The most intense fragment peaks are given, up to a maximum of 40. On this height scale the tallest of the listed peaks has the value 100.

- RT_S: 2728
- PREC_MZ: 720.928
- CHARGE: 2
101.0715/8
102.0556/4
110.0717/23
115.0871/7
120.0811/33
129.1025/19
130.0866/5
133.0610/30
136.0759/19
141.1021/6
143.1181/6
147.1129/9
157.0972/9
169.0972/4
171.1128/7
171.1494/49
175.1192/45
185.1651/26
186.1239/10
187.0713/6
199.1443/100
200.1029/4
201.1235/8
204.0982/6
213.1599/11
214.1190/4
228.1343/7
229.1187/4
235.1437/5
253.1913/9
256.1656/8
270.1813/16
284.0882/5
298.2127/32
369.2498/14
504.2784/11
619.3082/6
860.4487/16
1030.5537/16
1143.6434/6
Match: VVVIGLGALDTLDR
Match confidence: 99%
Alternative assignments: none in contention
Mods: none; Bond coverage: 7 of 13; Measured neutral mass: 1439.841 Da; Order not shown by the fragments: G5-L6, G7-L9, T11-D13
Peak annotations:
175.1192,y1
504.2784,y4
619.3082,y5
860.4487,y8
1030.5537,y10
1143.6434,y11
199.1443,b2
298.2127,b3
171.1494,a2
143.1181,int(IG-28)
171.1128,int(IG)
185.1651,int(VI-28)
201.1235,int(LD-28)
213.1599,int(VI)
228.1343,int(GLG)
229.1187,int(LD)
270.1813,int(VIG)
369.2498,int(VVIG)

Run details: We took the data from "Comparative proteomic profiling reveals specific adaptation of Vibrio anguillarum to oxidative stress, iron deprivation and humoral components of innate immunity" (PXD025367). Sample: Vibrio anguillarum. Cultures in LB with 2% salt (LBs20) at 25°C harvested at several OD600 values or grown in M9va with salmon serum; pellet and secretome separated, bead homogenization, TCA precipitation, trypsin digestion, nanoLC-MS/MS on Ultimate 3000 with Q Exactive. Digested with trypsin. Instrument = Q Exactive; fragmentation = HCD.